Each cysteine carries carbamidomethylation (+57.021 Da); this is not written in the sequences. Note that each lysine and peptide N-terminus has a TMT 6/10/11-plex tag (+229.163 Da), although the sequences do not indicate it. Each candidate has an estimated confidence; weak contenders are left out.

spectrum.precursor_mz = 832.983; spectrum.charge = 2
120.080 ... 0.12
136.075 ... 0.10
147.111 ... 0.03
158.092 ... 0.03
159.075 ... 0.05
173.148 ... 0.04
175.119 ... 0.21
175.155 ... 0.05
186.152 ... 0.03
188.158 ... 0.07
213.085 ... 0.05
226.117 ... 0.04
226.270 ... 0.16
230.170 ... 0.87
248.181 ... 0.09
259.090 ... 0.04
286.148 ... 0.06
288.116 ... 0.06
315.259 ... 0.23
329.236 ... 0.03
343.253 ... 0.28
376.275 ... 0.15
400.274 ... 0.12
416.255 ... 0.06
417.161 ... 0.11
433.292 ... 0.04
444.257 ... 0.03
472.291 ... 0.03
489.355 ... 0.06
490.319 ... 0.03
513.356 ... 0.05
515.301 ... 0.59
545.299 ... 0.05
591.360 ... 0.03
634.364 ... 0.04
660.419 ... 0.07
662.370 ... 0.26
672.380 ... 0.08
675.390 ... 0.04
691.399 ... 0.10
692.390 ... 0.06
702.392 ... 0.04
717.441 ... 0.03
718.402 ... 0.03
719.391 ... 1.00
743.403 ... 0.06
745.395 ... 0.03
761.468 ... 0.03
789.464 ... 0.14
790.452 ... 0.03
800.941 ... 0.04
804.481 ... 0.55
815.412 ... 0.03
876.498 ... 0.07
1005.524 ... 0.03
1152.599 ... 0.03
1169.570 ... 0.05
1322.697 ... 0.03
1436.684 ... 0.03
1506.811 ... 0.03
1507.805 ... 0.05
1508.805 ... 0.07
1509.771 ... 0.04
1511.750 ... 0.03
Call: IGIFESPTGTGK
Reliability: 99%
PTMs: only the fixed ones
Formula: C70[13C]8H127N15[15N]2O22
Share of listed intensity explained: 33%
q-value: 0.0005
Order not shown by the fragments: P7-T8, G9-T10
Peaks accounted for:
ion	m/z
y1	376.275
y2	433.292
y4	591.360
y8	1005.524
y9	1152.599
y11	1322.697
b1	343.253
b2	400.274
b3	513.356
b4	660.419
b5	789.464
b6	876.498
y5-NH3	675.390
a1	315.259
a5	761.468
imm(F)	120.080
tag ion	230.170

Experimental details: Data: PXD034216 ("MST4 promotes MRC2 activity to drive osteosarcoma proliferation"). The sample was taken from Homo sapiens. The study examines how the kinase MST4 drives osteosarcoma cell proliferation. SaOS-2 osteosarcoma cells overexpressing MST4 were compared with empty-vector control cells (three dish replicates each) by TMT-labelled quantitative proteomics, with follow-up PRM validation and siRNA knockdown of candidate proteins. Digest: trypsin. Mass spectrometer: Orbitrap Fusion. Fragmentation method: HCD.